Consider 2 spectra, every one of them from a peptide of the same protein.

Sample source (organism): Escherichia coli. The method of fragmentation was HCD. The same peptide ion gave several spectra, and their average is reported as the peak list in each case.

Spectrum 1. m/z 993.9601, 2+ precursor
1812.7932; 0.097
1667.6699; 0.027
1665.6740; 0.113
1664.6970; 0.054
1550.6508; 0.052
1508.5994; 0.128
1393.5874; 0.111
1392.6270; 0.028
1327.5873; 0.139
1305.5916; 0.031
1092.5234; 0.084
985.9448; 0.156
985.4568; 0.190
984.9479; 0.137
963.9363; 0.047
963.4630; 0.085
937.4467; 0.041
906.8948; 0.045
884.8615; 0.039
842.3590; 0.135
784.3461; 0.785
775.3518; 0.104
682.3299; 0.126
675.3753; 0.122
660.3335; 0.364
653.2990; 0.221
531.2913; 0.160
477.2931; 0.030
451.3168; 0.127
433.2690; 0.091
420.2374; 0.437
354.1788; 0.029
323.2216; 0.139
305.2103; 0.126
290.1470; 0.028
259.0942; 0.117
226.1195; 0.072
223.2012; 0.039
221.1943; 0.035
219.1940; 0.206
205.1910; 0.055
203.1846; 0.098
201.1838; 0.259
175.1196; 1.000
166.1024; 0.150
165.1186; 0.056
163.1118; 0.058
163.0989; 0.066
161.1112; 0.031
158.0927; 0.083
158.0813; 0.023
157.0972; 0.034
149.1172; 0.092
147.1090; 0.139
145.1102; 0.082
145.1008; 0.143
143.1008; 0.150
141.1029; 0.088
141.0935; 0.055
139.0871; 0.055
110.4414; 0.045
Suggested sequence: (itraq8)-N(deam)FDNMREDEGLADR, 99%
Explained peaks: 158.09 y1-NH3, 175.12 y1, 290.15 y2, 305.21 tag ion, 420.24 b1, 531.29 y5, 653.30 y11++, 660.33 y6, 682.33 b3, 775.35 y7, 784.35 y13++, 906.89 b13++, 984.95 p-H2O++, 985.46 p-NH3++, 985.94 p-NH3++ isotope, 1305.59 y11, 1327.59 b8, 1550.65 y13-NH3, 1812.79 b13

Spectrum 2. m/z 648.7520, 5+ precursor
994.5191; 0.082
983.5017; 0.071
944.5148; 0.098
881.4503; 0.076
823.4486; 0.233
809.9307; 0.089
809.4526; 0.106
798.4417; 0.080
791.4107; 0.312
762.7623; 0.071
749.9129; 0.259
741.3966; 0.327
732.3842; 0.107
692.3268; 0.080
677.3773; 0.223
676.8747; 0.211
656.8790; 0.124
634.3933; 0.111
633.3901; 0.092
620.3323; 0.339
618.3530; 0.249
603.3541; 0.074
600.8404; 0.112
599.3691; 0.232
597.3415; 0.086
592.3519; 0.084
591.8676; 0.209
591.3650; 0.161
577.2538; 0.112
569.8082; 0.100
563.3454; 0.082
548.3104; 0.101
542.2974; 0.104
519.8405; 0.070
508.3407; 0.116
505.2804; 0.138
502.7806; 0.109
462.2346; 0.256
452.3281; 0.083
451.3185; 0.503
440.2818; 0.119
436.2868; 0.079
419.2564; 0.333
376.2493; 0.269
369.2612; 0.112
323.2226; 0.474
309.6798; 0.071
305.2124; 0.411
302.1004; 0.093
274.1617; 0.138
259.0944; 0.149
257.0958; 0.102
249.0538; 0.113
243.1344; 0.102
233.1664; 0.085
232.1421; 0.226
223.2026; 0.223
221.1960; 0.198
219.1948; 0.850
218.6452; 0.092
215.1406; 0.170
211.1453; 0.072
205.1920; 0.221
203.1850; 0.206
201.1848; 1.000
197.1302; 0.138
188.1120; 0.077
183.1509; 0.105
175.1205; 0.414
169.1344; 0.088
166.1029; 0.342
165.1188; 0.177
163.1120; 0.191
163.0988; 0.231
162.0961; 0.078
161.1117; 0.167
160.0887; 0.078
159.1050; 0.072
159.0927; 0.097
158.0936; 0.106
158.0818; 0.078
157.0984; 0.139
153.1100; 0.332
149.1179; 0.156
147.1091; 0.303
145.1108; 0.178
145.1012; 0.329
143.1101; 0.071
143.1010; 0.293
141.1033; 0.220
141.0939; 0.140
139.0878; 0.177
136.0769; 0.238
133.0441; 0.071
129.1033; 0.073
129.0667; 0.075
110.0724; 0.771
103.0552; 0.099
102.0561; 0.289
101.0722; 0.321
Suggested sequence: (itraq8)-NQAFK(itraq8)N(deam)GEFIEITEK(itraq8)DTEGR, 99%
Explained peaks: 101.07 imm. Q, 102.06 imm. E, 158.09 y1-NH3, 175.12 y1, 232.14 y2, 302.10 internal N(deam)GE, 305.21 tag ion, 419.26 b1, 462.23 y4, 569.81 y7++, 599.37 b5++, 618.35 b3, 620.33 y8++, 656.88 b6++, 676.87 y9++, 677.38 internal EK(itraq8)D, 732.38 y10-H2O++, 741.40 y10++, 749.91 b8++, 823.45 b9++, 944.51 b11++

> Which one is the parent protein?
Alkyl hydroperoxide reductase C (ahpC, P0AE08).

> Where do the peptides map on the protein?
NQAFKNGEFIEITEKDTEGR (13-32), NFDNMREDEGLADR (107-120).

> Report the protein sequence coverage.
Covered residues: 34/187 (18%).